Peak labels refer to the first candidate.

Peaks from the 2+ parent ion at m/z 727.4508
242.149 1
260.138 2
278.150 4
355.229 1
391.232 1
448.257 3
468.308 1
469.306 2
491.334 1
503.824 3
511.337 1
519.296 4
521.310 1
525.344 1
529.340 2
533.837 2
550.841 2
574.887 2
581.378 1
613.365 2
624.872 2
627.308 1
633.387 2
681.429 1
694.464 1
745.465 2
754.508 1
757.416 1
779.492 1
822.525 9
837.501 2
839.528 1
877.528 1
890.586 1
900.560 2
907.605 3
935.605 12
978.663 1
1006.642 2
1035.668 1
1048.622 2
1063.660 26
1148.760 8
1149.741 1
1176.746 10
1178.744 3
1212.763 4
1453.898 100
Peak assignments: 278.150 -> y2+, 391.232 -> y3+, 448.257 -> y4+, 519.296 -> y5+, 745.465 -> y7+, 1212.763 -> y11+, 242.149 -> b2+, 355.229 -> b3+, 511.337 -> b4+, 822.525 -> b7+, 935.605 -> b8+, 468.308 -> b8++, 1006.642 -> b9+, 503.824 -> b9++, 1063.660 -> b10+, 1176.746 -> b11+, 907.605 -> a8+, 1035.668 -> a10+, 1453.898 -> parent+
ID: LQLRPTLIAGIMK (99%)
Mods: none; Chemical formula: C66H120N18O16S; Theoretical neutral mass: 1452.8850 Da; Intensity explained: 79%; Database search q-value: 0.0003; Organism: Mus musculus; Order not shown by the fragments: L1-Q2, P5-T6, M12-K13

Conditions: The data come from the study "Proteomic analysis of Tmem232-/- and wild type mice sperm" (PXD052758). The sample was taken from Mus musculus. Sample conditions: material: sperm from caudal epididymis; time: 8 weeks old; multiplexed genotypes: Tmem232 knockout and wild type. Enzyme used for proteolysis: trypsin. The instrument used was timsTOF Pro. Charge deconvolution was applied to those fragments whose charge was readable.